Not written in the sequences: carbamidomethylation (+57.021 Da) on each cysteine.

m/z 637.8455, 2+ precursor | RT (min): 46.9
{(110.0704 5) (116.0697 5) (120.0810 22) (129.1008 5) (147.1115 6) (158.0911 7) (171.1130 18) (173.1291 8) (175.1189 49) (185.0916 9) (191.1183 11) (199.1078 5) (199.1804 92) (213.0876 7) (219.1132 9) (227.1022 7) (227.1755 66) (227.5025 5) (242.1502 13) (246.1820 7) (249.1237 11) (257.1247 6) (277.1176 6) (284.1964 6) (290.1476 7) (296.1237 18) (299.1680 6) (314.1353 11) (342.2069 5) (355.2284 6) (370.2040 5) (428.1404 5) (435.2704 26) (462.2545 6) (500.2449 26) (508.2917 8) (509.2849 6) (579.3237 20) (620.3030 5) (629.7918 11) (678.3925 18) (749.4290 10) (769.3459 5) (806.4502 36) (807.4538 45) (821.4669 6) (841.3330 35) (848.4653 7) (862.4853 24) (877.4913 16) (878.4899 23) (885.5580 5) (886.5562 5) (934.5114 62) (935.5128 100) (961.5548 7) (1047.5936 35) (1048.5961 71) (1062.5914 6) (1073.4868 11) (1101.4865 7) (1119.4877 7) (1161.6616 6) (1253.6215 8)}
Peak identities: 147.1115 y1; 246.1820 y2; 462.2545 y4; 862.4853 y8; 961.5548 y9; 1062.5914 y10; 213.0876 b2; 314.1353 b3; 500.2449 b5; 129.1008 y1-H2O; 296.1237 b3-H2O; 185.0916 a2
Putative peptide: DPTVSSLLTDVK
Estimated probability: 90%
Competing matches: -
Mods: none; Theoretical neutral mass: 1273.6765 Da; Error: -0.1 ppm; Matched intensity: 12%; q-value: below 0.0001; Protein match: Glutathione-dependent dehydroascorbate reductase (LOC785216, E1BJ08); Taxon: Bos taurus; Stretches of unproven order: D1-P2, S6-L8, T9-D10
Likely interfering peptide: LLLGAGAVAYGIR, 2+, precursor 637.39. Ions: 175.1189 y1; 227.1755 b2; 579.3237 y5; 678.3925 y6; 749.4290 y7; 806.4502 y8; 877.4913 y9; 934.5114 y10; 1047.5936 y11

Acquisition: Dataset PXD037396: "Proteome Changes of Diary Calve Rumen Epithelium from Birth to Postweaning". Species: Bos taurus. Conditions of this sample: strain: Holstein; material: rumen epithelium. enzyme=trypsin. Data were collected with HCD fragmentation on Q Exactive HF.